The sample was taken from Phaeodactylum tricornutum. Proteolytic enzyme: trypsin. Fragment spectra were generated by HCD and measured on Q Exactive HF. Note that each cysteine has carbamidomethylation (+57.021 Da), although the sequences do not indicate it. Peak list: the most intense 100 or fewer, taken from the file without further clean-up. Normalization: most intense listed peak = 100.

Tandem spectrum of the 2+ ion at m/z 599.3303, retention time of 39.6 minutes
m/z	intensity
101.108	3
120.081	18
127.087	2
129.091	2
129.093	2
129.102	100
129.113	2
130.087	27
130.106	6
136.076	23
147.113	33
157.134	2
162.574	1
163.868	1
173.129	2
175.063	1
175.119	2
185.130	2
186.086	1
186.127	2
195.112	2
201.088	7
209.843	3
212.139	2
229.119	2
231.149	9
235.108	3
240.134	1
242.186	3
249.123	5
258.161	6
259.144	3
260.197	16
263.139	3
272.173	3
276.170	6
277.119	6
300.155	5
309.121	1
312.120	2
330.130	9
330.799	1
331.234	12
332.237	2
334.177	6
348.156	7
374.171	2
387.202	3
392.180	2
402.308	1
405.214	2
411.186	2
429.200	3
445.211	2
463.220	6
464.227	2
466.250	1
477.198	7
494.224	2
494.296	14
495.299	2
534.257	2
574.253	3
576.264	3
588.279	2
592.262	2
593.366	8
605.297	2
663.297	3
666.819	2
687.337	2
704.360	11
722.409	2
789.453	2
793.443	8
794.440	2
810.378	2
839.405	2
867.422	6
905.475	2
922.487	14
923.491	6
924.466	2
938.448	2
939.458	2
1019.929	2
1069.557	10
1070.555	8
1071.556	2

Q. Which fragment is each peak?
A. y1 +K (147.113); y2 +L (260.197); y3 +A (331.234); y4 +Y (494.296); y5 +V (593.366); y6 +E (722.409); y7 +A (793.443); y8 +E (922.487); y9 +F (1069.557); b2 +KF (276.170); b3 +E (405.214); b5 +AE (605.297); b6 +V (704.360); b7 +Y (867.422); y1-H2O (129.102); y1-NH3 (130.087); y2-H2O (242.186); b2-H2O (258.161); b2-NH3 (259.144); b3-H2O (387.202); b6-NH3 (687.337); a1 (101.108); AL-CO internal (157.134); AL internal (185.130); EA internal (201.088); EV internal (229.119); YA internal (235.108); FE-CO internal (249.123); VY internal (263.139); FE internal (277.119); AEV internal (300.155); EAE-H2O internal (312.120); EAE internal (330.130); VYA internal (334.177); FEA internal (348.156); EVY-H2O internal (374.171); EVY internal (392.180); EAEV internal (429.200); AEVY internal (463.220); FEAE internal (477.198); imm F (120.081); imm Y (136.076); y1-H2O iso1 (130.106); y3 iso1 (332.237); AEVY internal iso1 (464.227); y4 iso1 (495.299); y7 iso1 (794.440); y8 iso1 (923.491); y9 iso1 (1070.555); y9 iso2 (1071.556)

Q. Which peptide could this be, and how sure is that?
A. KFEAEVYALK
P(correct): 0.99

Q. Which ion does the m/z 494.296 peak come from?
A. At m/z 494.296 the ion is y4, which denotes the last 4 residues (YALK), charge 1+.

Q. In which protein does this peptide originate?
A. Elongation factor Tu, chloroplastic (TufA, B7GA11), residues 336 to 345.

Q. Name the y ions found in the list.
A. y1, y2, y3, y4, y5, y6, y7, y8 and y9.